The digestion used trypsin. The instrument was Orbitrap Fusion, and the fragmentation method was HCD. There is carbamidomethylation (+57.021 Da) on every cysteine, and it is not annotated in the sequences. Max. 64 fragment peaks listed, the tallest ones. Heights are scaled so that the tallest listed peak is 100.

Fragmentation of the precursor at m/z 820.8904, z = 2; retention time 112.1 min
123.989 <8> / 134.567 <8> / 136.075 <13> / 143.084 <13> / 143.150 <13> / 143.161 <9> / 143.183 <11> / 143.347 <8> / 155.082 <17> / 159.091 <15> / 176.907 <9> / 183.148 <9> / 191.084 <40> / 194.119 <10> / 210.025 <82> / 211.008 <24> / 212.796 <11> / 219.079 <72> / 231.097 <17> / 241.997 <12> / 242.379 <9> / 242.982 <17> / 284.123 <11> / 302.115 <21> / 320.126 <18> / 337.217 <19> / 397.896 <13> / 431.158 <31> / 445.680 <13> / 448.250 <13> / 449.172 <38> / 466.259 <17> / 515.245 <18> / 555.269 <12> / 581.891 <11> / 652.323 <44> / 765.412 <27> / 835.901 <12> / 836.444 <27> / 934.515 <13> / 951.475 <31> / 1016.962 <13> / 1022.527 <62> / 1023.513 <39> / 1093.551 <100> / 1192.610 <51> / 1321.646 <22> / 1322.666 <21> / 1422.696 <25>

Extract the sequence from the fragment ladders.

For precursor m/z 820.8904 and charge 2+: neutral mass 1639.766 Da.

Reading from the C-terminal end, the y series starts at water plus a proton (19.018):
y ion 337.217: +318.199 = a stretch that the mass alone does not identify
y ion 466.259: +129.042 = E
y ion 652.323: +186.064 = a gap that fits W, or A + D, or E + G (order open)
y ion 765.412: +113.089 = L/I
y ion 836.444: +71.032 = A
y ion 951.475: +115.031 = D
y ion 1022.527: +71.052 = A
y ion 1093.551: +71.024 = A
y ion 1192.610: +99.059 = V
y ion 1321.646: +129.036 = E
y ion 1422.696: +101.050 = T
Gap between the last y ion and the whole peptide (MH+): 218.08 = a gap that fits A + M(+15.99), or M + S (order open)

b-ion series, N-terminus onward, starting at 1.007 (a proton):
b2 219.079: +218.072 = a gap that fits A + M(+15.99), or M + S (order open)
b3 320.126: +101.047 = T
b4 449.172: +129.046 = E

So far the sequence reads [218.072 Da]TEVAADAL[186.064 Da]E[318.199 Da], with masses in place of the unread parts. L = Leu or Ile.

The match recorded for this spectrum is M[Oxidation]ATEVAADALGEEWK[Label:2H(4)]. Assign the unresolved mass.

M[Oxidation]A weighs 218.073, for the gap of 218.072.
GE weighs 186.064, for the gap of 186.064.
WK[Label:2H(4)] weighs 318.199, for the gap of 318.199.
Calculated mass 1639.770 Da; observed 1639.766 Da.

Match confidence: 0.99
Fragment annotation: y10 (1093.551); b2 (219.079); y9 (1022.527); y11 (1192.610); y5 (652.323); a2 (191.084); b4 (449.172); b4-H2O (431.158); y8 (951.475); y6 (765.412); y7 (836.444); y13 (1422.696); y12 (1321.646); b3-H2O (302.115); y2 (337.217); b3 (320.126); int(TE) (231.097); b2-CH4SO (155.082); y3 (466.259); Imm-W (159.091); y3-H2O (448.250)